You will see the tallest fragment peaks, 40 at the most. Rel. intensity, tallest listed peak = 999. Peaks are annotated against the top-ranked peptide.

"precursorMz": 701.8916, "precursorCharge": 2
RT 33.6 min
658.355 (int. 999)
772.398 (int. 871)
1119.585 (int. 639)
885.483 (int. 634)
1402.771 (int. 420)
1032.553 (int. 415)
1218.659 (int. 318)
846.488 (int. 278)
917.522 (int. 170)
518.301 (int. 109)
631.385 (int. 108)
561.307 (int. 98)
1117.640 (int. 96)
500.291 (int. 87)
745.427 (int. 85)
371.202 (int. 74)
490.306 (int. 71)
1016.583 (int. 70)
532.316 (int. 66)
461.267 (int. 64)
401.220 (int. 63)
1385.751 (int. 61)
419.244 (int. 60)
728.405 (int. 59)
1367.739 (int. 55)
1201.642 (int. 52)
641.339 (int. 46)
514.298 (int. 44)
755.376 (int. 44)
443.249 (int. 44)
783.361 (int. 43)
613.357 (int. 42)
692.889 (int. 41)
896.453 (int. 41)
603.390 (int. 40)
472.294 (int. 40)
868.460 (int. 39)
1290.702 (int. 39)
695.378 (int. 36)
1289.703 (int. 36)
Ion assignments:
443.249,y8++
490.306,a5
500.291,b5-H2O
518.301,b5
561.307,y5
603.390,a6
631.385,b6
658.355,y6
692.889,p-H2O++
728.405,b7-NH3
745.427,b7
755.376,y7-NH3
772.398,y7
868.460,y8-NH3
885.483,y8
1032.553,y9
1119.585,y10
1218.659,y11
1289.703,y12
1290.702,y12 M+1
1402.771,p
Leading candidate: LAVSFLNPTLN(+0.98)GR (fairly high)
PTMs: deamidation on N11; Molecular formula: C63H103N17O19; Monoisotopic mass: 1401.7616 Da; Error: +5.0 ppm; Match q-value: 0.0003; Observed mass: 1401.769 Da; Residues the ladder does not order: T9-R13

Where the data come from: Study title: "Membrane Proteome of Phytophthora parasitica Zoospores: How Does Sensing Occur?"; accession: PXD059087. The sample under study is from Phytophthora nicotianae. Proteolytic enzyme: trypsin. These spectra were measured on timsTOF Pro.